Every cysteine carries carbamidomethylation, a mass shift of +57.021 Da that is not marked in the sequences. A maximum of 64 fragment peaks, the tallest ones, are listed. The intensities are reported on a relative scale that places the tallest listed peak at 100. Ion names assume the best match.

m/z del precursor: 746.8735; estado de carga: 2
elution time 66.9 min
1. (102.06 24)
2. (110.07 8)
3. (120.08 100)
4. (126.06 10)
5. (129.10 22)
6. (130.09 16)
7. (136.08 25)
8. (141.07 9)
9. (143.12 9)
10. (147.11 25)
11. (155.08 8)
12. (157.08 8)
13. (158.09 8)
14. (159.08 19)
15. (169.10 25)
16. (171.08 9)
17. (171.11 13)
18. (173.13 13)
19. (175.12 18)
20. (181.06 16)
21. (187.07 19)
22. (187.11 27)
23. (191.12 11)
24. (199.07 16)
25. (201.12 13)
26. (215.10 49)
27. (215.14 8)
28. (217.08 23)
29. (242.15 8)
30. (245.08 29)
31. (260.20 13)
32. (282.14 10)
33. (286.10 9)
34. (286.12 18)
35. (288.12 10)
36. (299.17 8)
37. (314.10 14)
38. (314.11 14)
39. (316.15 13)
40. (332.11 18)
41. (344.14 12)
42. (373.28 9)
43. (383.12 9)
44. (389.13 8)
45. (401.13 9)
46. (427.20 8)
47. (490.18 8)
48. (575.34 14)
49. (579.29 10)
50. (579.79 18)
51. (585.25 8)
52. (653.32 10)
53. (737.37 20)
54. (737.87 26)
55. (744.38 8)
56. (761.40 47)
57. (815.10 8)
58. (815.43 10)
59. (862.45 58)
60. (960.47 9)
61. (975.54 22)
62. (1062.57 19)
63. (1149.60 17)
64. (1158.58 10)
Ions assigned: y1 147.11 | y2 260.20 | y3 373.28 | y5 575.34 | y7 761.40 | y8 862.45 | y9 975.54 | y10 1062.57 | y11 1149.60 | b2 215.10 | b3 344.14 | y1-H2O 129.10 | y1-NH3 130.09 | y7-NH3 744.38 | a2 187.11 | a3 316.15 | prec-H2O(2+) 737.87 | int. TGE 288.12 | int. DES-H2O 314.10 | int. DES 332.11 | int. GESD 389.13 | immonium E 102.06
Proposed sequence: VDESSLTGESDLIK
How sure: almost certain
Molecular formula: C62H105N15O27; Calculated monoisotopic mass: 1491.7304 Da; Backbone bonds with an ion: 10 of 13; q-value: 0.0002; Organism: Brugia malayi; Observed mass: 1491.732 Da; Residues whose order the peaks leave open: V1-D2, G8-E9, S10-D11

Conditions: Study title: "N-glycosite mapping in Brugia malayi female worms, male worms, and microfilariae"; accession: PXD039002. The material is from Brugia malayi. Recorded for this sample: material: microfilariae; time: microfilariae; treatment: PNGase F deglycosylation in 18O water; extract: total tryptic peptides (no enrichment). Peptides were produced with trypsin as the protease. Instrument used: Q Exactive. Fragmentation used: HCD.